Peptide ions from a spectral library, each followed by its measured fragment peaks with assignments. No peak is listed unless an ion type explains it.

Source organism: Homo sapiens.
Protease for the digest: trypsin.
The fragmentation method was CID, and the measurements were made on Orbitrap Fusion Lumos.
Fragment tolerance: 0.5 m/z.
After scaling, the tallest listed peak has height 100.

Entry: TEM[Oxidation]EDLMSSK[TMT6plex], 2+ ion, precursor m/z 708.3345
376.31 27 y1
378.18 3 b3
463.37 42 y2
507.23 5 b4
532.44 3 y3-H2O
550.42 100 y3
551.48 1 y3 isotope
593.35 39 y8++
604.30 6 b5-H2O
622.30 15 b5
681.43 73 y4
699.41 24 prec-H2O++
717.40 13 b6-H2O
735.40 26 b6
794.55 20 y5
848.44 19 b7-H2O
849.38 1 b7-H2O isotope
866.50 47 b7
909.59 14 y6
935.42 7 b8-H2O
953.49 18 b8
1022.50 6 b9-H2O
1038.62 11 y7
1040.51 12 b9
1185.65 4 y8
Confidence: 99%

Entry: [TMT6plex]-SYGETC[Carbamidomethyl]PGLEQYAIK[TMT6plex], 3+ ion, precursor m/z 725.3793
376.30 44 y1
426.31 3 y5++
489.46 44 y2
490.64 4 y2 isotope
541.32 7 b8++
560.46 43 y3
597.85 11 b9++
624.53 20 y9++
662.40 12 b10++
666.46 3 b4
695.50 3 y10-H2O++
704.52 35 y10++
767.49 5 b5
799.01 5 b12-H2O++
808.05 100 b12++
843.58 75 b13++
851.67 12 y5
852.81 2 y5 isotope
900.07 45 b14++
927.52 41 b6
928.52 3 b6 isotope
980.60 7 y6
1081.57 5 b8
1194.64 9 b9
1195.63 2 b9 isotope
1247.82 2 y9
1323.74 8 b10
1451.77 2 b11
Confidence: 99%